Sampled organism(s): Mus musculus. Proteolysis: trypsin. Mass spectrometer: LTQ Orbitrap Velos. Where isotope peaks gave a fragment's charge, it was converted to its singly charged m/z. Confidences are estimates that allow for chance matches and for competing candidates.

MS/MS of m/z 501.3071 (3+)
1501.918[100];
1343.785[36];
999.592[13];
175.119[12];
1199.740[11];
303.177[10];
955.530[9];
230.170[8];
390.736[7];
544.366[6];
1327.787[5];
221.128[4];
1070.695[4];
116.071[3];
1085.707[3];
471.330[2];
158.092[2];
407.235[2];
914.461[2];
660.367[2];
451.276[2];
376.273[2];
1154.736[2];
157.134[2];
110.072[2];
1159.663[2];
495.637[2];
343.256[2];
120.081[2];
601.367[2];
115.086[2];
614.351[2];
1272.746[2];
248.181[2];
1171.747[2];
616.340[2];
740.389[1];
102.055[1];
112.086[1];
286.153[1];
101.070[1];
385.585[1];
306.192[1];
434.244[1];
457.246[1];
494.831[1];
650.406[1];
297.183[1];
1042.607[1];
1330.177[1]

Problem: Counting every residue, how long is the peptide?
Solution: The peptide is 8 residues long.

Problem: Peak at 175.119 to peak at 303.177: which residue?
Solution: The spacing comes out at 128.058. That corresponds to glutamine (Q), residue mass 128.059.

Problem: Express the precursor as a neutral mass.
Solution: (m/z − 1.00728) × 3 = 1500.899 Da.

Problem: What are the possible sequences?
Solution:
  [+229.1629]-LLQK[+229.1629]EEQR: fairly high

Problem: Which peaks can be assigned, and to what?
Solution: {"parent": 1501.918, "y1": 175.119, "b6": 1199.740, "y2": 303.177, "cleaved tag": 230.170, "b7": 1327.787, "b5": 1070.695, "b4(2+)": 471.330, "y1-NH3": 158.092, "y7": 1159.663, "parent-NH3(3+)": 495.637, "b1": 343.256, "a6": 1171.747, "E immonium": 102.055, "R-NH3 immonium": 112.086, "y2-NH3": 286.153, "Q immonium": 101.070}

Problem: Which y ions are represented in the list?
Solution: y1, y2 and y7.

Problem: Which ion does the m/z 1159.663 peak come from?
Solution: m/z 1159.663, ion y7, the last 7 residues (LQKEEQR), charge 1+.